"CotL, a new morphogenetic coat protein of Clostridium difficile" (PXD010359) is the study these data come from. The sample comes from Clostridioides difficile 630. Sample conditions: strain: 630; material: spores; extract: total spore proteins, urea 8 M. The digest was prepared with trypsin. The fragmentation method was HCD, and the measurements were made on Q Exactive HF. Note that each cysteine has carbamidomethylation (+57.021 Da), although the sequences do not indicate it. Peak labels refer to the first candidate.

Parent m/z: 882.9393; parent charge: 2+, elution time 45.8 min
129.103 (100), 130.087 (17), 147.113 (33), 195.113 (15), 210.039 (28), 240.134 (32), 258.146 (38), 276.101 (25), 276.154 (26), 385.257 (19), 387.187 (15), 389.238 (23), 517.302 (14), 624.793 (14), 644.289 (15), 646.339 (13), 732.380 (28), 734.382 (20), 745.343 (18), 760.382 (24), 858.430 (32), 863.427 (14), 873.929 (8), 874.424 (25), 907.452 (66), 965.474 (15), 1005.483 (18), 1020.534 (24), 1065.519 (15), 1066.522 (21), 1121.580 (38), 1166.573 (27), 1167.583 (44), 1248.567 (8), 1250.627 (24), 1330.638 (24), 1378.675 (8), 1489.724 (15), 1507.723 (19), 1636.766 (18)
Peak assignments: 129.103 = y1-H2O, 907.452 = y7, 258.146 = b2, 1121.580 = y9, 147.113 = y1, 240.134 = b2-H2O, 858.430 = b7, 276.154 = y2, 874.424 = prec-NH3++, 1020.534 = y8, 760.382 = y6, 1250.627 = y10, 389.238 = y3, 1507.723 = y12, 745.343 = b6, 1005.483 = b8, 1636.766 = y13, 130.087 = y1-NH3, 387.187 = b3, 644.289 = b5, 1489.724 = b12, 624.793 = b10++, 517.302 = y4, 646.339 = y5, 873.929 = prec-H2O++, 1378.675 = y11, 1248.567 = b10
Top hit: KEEQETIFNEQLEK (prob. 99%)
Mods: none
Chemical formula: C76H121N19O29
Precursor mass error: +3.6 ppm
Explained intensity: 70%
Bond coverage: 13 of 13
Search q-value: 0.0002
Species: Clostridioides difficile
Neutral mass: 1763.864 Da
Order not fixed by the main ion series: none
Likely co-fragmented peptide: SAM[+15.9949]QYTTTEGYEPLR, 2+, precursor 881.90. Ions: 385.257 = y3, 734.382 = y6, 863.427 = y7, 1065.519 = y9, 1166.573 = y10